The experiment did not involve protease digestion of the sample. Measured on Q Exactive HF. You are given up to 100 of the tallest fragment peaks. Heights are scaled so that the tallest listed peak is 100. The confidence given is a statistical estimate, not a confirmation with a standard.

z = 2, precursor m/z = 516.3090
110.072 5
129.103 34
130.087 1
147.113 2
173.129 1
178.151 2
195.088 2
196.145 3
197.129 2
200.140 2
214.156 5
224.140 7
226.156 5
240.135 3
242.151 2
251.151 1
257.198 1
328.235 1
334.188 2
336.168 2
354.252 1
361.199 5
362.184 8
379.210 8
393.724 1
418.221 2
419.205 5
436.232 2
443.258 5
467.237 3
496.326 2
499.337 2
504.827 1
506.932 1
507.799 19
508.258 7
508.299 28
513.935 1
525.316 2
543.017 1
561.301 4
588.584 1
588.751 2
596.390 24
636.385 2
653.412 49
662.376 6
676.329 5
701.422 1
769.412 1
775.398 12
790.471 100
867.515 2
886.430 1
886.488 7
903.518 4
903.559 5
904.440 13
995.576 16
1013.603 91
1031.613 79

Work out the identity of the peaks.
mz,ion
147.11,y1 +K
499.34,y4 +PRV
596.39,y5 +P
653.41,y6 +G
790.47,y7 +H
903.56,y8 +L
242.15,b2 +QL
379.21,b3 +H
436.23,b4 +G
393.72,b7^2+ +PPR
443.26,b8^2+ +V
129.10,y1-18
130.09,y1-17
636.39,y6-17
224.14,b2-18
361.20,b3-18
362.18,b3-17
418.22,b4-18
419.21,b4-17
769.41,b7-17
214.16,a2
507.80,precursor-17^2+
1031.61,precursor
195.09,HG internal
251.15,LH internal
110.07,immonium H

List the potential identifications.
QLHGPPRVK
Confidence: very high, 99%

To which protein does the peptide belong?
Basigin (BSG, P35613), residues 216 to 224.

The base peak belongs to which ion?
Identity of m/z 790.471: y7 - the last 7 residues (HGPPRVK), charge 1+.

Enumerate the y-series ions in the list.
y1, y4, y5, y6, y7 and y8.